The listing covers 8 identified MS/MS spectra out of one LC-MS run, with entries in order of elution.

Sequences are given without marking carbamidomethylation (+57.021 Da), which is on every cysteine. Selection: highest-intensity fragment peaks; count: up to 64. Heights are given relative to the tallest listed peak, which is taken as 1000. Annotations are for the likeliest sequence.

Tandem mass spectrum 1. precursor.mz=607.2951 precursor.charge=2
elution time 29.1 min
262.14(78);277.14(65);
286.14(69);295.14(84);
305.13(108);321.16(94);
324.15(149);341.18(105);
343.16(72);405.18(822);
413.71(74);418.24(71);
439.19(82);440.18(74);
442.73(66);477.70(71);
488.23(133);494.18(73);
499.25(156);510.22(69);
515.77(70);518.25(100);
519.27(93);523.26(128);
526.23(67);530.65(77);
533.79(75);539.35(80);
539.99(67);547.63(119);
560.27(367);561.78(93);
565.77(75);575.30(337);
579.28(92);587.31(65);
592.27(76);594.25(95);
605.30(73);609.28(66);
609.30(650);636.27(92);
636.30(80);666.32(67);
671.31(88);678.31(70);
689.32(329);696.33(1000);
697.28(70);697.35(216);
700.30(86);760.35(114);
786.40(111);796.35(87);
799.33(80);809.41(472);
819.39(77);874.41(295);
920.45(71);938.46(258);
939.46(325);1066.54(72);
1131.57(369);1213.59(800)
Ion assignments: b3-CH4SO at 341.18 | b6-NH3²⁺ at 343.16 | b3 at 405.18 | y9²⁺ at 533.79 | parent-CH4SO²⁺ at 575.30 | y5-NH3 at 592.27 | b5 at 605.30 | y5 at 609.30 | y6-H2O at 678.31 | y6 at 696.33 | y7 at 809.41 | y8-H2O at 920.45 | y8 at 938.46 | y9 at 1066.54 | parent at 1213.59
Assignment: M[+15.9949]KEISPSYSR (confidence 99%)
Monoisotopic mass: 1212.5809 Da; Source protein: PIGF/3-ketodihydrosphingosine reductase fusion protein (SPCC1450.15, Q9Y7P2); Taxon: Schizosaccharomyces pombe

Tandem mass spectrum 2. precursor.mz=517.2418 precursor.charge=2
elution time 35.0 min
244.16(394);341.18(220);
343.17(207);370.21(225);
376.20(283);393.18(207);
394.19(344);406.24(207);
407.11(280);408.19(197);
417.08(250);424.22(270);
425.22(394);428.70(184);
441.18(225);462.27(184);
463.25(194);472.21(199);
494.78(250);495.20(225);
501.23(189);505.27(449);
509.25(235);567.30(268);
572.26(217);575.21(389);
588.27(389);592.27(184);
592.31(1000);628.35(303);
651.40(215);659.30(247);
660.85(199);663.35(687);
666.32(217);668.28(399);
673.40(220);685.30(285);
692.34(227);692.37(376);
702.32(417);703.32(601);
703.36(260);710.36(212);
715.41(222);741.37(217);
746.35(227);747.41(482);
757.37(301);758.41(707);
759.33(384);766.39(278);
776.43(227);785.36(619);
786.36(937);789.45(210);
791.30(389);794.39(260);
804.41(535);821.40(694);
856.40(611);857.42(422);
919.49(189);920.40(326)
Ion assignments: y3-NH3 at 408.19 | y3 at 425.22 | y4 at 588.27 | y5-NH3 at 685.30 | y5 at 702.32 | y6-CH4SO at 785.36 | y7-CH4SO at 856.40 | y7 at 920.40
Assignment: IAM[+15.9949]NYYSR (confidence 90%)
Monoisotopic mass: 1032.4699 Da; Source protein: Putative ERAD-associated E3 ubiquitin-protein ligase component (SPBC28F2.08c, Q9USV0); Taxon: Schizosaccharomyces pombe

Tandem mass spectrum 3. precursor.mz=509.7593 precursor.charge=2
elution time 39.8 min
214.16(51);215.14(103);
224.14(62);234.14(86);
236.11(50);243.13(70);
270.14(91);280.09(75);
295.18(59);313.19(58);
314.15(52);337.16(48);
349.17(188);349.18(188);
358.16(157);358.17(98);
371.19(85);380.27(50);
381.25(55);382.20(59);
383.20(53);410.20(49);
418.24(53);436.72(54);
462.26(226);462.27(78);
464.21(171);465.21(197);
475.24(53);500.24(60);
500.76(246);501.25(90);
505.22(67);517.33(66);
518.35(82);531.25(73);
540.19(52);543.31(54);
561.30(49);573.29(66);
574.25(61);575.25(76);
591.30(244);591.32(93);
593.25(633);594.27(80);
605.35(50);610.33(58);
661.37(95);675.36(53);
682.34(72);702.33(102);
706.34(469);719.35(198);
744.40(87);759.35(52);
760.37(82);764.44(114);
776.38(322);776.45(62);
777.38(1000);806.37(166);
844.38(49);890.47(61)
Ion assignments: a2 at 215.14 | y2 at 234.14 | b2 at 243.13 | y3 at 349.17 | internal ELD at 358.16 | internal QEL at 371.19 | b4-H2O at 410.20 | y8-NH3²⁺ at 436.72 | y4 at 462.26 | y5-H2O at 573.29 | y5 at 591.30 | y6-NH3 at 702.33 | y6 at 719.35 | y7-NH3 at 759.35 | y7 at 776.38
Assignment: ELGQELDSK (confidence 99%)
Monoisotopic mass: 1017.4979 Da; Source protein: Lon protease homolog, mitochondrial (pim1, Q09769); Taxon: Schizosaccharomyces pombe

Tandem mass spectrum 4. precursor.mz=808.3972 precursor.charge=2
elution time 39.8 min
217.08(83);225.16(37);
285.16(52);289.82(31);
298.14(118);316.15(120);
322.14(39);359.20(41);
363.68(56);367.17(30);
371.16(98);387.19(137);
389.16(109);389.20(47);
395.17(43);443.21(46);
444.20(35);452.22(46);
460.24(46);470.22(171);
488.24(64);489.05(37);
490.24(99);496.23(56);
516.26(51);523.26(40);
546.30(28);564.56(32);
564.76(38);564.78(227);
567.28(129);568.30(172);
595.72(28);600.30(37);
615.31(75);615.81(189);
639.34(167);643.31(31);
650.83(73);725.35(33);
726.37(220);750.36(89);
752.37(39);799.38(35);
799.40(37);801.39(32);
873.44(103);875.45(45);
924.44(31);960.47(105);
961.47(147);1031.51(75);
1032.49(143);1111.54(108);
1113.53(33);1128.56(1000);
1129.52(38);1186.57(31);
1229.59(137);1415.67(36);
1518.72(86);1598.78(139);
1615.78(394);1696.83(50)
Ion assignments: b3-H2O at 298.14 | b3 at 316.15 | internal SFS at 322.14 | internal SAHA at 367.17 | b4 at 387.19 | a5 at 460.24 | b5-H2O at 470.22 | b5 at 488.24 | y10²⁺ at 516.26 | y11²⁺ at 564.78 | b6-H2O at 567.28 | y5 at 568.30 | y12²⁺ at 615.31 | y6 at 639.34 | y13²⁺ at 650.83 | b8-H2O at 725.35 | y7 at 726.37 | y15-NH3²⁺ at 750.36 | parent-H2O²⁺ at 799.38 | y8 at 873.44 | y9 at 960.47 | y10 at 1031.51 | y11-NH3 at 1111.54 | y11 at 1128.56 | y12 at 1229.59 | y14 at 1415.67 | parent at 1615.78
Assignment: VTDATPASFSAHAANR (confidence 99%)
Monoisotopic mass: 1614.7750 Da; Source protein: Alkaline phosphatase (SPBC14F5.13c, O60109); Taxon: Schizosaccharomyces pombe

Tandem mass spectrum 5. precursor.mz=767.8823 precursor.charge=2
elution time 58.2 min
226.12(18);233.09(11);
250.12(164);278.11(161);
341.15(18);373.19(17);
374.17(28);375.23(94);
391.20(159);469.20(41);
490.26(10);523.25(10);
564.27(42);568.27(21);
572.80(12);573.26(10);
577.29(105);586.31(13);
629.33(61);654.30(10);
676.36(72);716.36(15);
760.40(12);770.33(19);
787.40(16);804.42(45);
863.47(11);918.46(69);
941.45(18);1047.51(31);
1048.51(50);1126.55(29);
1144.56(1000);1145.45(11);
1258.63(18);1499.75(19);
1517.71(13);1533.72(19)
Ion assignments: a2 at 250.12 | b2 at 278.11 | internal PEN at 341.15 | b3-H2O at 373.19 | b3-NH3 at 374.17 | y3 at 375.23 | b3 at 391.20 | internal PENQ at 469.20 | y4 at 490.26 | y10-NH3²⁺ at 564.27 | internal PENQV at 568.27 | y5 at 577.29 | y11²⁺ at 629.33 | y6 at 676.36 | y7-NH3 at 787.40 | y7 at 804.42 | y8 at 918.46 | y9 at 1047.51 | y10-H2O at 1126.55 | y10 at 1144.56
Assignment: NYIPENQVSDLSR (confidence 99%)
Monoisotopic mass: 1533.7423 Da; Source protein: Endoplasmic reticulum transmembrane helix translocase (cta4, O14072); Taxon: Schizosaccharomyces pombe

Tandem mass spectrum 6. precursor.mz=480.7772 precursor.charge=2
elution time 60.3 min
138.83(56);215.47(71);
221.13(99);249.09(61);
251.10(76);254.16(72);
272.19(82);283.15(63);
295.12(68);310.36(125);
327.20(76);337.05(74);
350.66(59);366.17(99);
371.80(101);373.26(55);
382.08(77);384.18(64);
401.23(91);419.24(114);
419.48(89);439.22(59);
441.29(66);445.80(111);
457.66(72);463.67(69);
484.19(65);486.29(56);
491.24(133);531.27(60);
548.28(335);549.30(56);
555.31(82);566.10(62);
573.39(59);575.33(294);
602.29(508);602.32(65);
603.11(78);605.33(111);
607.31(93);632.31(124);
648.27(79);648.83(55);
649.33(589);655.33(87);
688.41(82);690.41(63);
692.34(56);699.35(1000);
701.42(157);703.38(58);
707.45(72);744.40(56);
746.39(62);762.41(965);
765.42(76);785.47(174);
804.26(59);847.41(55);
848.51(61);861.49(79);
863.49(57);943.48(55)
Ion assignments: y2-H2O at 254.16 | y4-NH3 at 531.27 | y4 at 548.28 | y5-NH3 at 632.31 | y5 at 649.33 | y6-H2O at 744.40 | y6 at 762.41 | y7 at 861.49
Assignment: VVITFEPR (confidence 99%)
Monoisotopic mass: 959.5440 Da; Source protein: Ubiquitin carboxyl-terminal hydrolase 15 (ubp15, Q9UTT1); Taxon: Schizosaccharomyces pombe

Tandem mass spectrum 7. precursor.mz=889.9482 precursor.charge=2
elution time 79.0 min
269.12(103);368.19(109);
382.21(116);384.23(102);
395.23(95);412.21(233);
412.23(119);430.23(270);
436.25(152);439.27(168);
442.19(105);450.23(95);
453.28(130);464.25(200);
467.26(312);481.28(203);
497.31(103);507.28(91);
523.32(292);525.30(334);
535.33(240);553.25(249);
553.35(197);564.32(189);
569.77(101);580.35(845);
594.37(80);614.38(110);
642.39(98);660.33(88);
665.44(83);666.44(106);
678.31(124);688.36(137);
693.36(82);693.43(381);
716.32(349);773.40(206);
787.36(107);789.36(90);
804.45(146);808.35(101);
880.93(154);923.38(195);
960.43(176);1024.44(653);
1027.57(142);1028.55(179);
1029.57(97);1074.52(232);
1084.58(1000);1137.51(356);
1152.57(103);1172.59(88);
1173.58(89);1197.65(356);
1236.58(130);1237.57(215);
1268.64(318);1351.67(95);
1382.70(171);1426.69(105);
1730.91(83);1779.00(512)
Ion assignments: b5-H2O at 412.21 | b5 at 430.23 | b6-H2O at 525.30 | b7 at 642.39 | y6 at 808.35 | parent-H2O²⁺ at 880.93 | y7 at 923.38 | y8-CH4SO at 960.43 | y8 at 1024.44 | y9 at 1137.51 | y10 at 1236.58
Assignment: SLGATIVITDEELM[+15.9949]DR (confidence 90%)
Monoisotopic mass: 1777.8768 Da; Source protein: Enoyl-[acyl-carrier-protein] reductase, mitochondrial (etr1, Q10488); Taxon: Schizosaccharomyces pombe

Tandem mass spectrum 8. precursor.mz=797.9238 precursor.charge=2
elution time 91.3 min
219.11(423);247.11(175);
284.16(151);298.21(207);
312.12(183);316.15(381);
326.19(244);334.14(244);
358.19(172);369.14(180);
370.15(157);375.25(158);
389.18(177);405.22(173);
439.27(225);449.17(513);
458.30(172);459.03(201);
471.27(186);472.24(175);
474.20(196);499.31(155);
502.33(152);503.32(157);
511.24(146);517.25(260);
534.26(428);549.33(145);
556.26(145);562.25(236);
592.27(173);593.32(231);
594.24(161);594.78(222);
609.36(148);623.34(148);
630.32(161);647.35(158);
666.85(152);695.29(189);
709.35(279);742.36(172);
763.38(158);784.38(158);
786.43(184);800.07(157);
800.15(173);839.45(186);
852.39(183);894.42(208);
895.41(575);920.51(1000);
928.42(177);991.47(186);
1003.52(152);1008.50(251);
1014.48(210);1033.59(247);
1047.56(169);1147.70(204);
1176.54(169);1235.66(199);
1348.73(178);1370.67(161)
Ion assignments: a2 at 219.11 | b2 at 247.11 | b3 at 334.14 | b4 at 449.17 | a5 at 534.26 | b5 at 562.25 | y5 at 609.36 | y8 at 920.51 | y9 at 1033.59 | y12 at 1348.73
Assignment: M[+15.9949]VSDILPVDLTFTK (confidence 90%)
Monoisotopic mass: 1593.8324 Da; Source protein: Negative cofactor 2 complex subunit beta (ncb2, O14348); Taxon: Schizosaccharomyces pombe

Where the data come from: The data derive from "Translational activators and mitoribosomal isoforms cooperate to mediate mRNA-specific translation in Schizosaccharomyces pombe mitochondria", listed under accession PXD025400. The sample comes from Schizosaccharomyces pombe 927. The sample: material: mitochondria; extract: anti-cMyc immunoprecipitate. Proteins were subjected to digestion with trypsin. The instrument used was timsTOF Pro.